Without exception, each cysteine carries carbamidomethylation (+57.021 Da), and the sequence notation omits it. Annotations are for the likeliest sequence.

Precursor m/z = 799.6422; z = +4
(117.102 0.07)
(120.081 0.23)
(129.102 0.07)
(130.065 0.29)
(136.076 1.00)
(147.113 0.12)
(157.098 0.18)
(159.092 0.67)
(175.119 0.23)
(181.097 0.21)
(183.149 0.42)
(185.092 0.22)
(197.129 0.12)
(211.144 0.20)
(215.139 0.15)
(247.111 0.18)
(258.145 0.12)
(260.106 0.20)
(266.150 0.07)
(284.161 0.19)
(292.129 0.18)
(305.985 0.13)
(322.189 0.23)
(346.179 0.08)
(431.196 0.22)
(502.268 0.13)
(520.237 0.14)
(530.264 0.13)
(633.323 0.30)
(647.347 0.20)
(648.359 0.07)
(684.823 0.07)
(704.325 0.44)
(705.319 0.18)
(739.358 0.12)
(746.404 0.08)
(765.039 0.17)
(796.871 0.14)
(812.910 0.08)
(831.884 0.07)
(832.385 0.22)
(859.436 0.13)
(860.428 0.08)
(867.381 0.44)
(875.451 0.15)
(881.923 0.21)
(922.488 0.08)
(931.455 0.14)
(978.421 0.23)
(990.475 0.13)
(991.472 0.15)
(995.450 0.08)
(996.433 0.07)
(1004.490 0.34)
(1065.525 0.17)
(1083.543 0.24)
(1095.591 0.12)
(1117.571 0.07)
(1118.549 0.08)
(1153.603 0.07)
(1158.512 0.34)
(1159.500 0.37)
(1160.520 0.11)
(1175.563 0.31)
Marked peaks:
- 147.113: y1+ +K
- 704.325: y6+
- 867.381: y7+ +Y
- 995.450: y8+ +Q
- 1158.512: y9+ +Y
- 684.823: y11++ +PI
- 260.106: b2+ +VC
- 129.102: y1-H2O+
- 258.145: y2-NH3+
- 978.421: y8-NH3+
- 991.472: y17-H2O++
- 502.268: internal PIYQ
- 136.076: imm Y
- 159.092: imm W
Leading candidate: VCGTTGVILSAHTSLGSWPIYQYGNEEQK (90%)
PTMs: only the fixed ones
Formula: C141H215N37O46S
Calculated monoisotopic mass: 3194.5343 Da
Error: +1.7 ppm
Source protein: Butyryl-CoA dehydrogenase (bcd2, Q18AQ1)
Order not shown by the fragments: V1-C2, G3-W18, P19-I20, G24-Q28

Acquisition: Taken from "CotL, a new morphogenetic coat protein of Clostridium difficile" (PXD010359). Organism(s): Clostridioides difficile 630. Recorded for this sample: strain: 630; material: spores; extract: total spore proteins, urea 8 M. Peptides were generated by digestion with trypsin. The mass spectrometer used was Q Exactive HF, with HCD as the fragmentation method.